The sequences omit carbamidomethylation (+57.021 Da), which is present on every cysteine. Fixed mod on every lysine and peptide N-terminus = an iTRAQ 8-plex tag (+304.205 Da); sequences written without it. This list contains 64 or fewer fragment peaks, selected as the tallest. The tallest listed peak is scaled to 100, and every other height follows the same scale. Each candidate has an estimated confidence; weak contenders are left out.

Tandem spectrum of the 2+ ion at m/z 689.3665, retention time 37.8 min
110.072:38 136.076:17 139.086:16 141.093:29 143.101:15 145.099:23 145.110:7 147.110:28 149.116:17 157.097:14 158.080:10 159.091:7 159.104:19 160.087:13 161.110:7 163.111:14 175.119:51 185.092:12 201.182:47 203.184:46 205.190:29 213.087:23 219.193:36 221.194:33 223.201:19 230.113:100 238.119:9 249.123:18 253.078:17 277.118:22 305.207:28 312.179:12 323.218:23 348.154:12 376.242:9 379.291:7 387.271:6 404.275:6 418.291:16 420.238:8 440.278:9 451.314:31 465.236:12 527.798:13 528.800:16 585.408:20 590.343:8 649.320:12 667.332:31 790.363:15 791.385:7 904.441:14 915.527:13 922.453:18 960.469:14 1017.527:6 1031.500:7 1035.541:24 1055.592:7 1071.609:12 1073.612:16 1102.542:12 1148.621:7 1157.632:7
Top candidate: CTTPGTLIPN - firm
Modifications: only the fixed ones | Monoisotopic mass: 1376.7277 Da | Precursor mass error: -6.7 ppm | Intensity explained: 21% | Observed mass: 1376.718 Da | Order taken from the database: P4-T6, P9-N10
Peak identities:
y2-NH3: 213.087
y2: 230.113
b1: 465.236
b3-H2O: 649.320
b3: 667.332
b6-H2O: 904.441
b6: 922.453
b7-H2O: 1017.527
b7: 1035.541
b8: 1148.621

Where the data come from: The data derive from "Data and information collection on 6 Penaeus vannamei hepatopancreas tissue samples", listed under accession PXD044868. The analysed material came from Penaeus vannamei. Hepatopancreas protein extraction, iTRAQ labelling of pooled subgroups (3 per group), LC-MS/MS on a Q Exactive HF. Recorded for this sample: material: hepatopancreas; treatment: white spot syndrome virus infection; time: 12 h post infection. Peptides were generated by digestion with trypsin. Instrument of acquisition: Q Exactive HF.